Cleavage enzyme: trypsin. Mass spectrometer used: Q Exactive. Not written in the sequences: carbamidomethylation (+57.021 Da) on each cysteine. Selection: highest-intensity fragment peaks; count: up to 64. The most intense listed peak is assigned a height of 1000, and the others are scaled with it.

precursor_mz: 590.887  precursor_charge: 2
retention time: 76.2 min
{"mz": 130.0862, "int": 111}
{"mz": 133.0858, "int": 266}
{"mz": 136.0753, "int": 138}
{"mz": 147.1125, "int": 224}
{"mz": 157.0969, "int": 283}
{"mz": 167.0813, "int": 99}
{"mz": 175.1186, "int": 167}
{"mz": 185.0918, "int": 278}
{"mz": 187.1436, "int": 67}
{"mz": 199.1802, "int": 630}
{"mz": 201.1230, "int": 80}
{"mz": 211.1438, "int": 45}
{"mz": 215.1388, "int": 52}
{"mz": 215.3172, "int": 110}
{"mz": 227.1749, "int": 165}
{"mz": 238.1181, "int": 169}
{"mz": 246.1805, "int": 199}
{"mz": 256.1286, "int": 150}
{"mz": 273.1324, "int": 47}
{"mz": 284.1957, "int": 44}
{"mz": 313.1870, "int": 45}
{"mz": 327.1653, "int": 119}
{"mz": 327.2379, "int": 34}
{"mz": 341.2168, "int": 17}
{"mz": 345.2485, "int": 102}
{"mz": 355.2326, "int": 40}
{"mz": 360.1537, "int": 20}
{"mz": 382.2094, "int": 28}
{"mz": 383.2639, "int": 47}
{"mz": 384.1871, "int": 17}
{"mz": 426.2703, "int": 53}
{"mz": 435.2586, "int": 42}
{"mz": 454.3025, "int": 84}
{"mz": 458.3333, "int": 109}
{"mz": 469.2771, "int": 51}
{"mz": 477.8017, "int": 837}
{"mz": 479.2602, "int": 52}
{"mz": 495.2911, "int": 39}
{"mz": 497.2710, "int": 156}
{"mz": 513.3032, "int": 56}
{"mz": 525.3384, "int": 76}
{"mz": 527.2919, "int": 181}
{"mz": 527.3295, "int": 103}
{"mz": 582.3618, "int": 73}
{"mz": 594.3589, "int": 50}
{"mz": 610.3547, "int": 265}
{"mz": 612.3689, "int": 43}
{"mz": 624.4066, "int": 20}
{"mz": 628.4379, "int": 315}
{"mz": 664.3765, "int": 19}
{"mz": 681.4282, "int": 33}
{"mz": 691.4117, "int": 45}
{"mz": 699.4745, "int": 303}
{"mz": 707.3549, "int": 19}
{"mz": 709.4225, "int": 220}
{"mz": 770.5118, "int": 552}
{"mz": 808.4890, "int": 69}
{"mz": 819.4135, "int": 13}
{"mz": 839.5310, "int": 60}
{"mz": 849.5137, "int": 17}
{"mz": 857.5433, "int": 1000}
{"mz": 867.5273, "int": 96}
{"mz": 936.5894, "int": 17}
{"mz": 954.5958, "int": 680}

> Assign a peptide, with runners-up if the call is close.
LLPSAAGLLVVK (confident)

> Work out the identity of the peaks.
mz,ion
147.1125,y1+ +K
246.1805,y2+ +V
345.2485,y3+ +V
458.3333,y4+ +L
628.4379,y6+ +GL
699.4745,y7+ +A
770.5118,y8+ +A
857.5433,y9+ +S
954.5958,y10+ +P
477.8017,y10++
227.1749,b2+ +LL
610.3547,b7+
130.0862,y1-NH3+
327.2379,y3-H2O+
839.5310,y9-H2O+
936.5894,y10-H2O+
525.3384,y11-H2O++
199.1802,a2+
582.3618,a7+
157.0969,PS-CO internal
167.0813,PS-H2O internal
185.0918,PS internal
211.1438,LP internal
238.1181,PSA-H2O internal
256.1286,PSA internal
284.1957,GLL internal
313.1870,AAGL internal
327.1653,PSAA internal
355.2326,AGLL internal
383.2639,GLLV internal
384.1871,PSAAG internal
497.2710,PSAAGL internal

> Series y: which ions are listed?
y1, y2, y3, y4, y6, y7, y8, y9 and y10.

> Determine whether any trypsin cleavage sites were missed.
None were missed.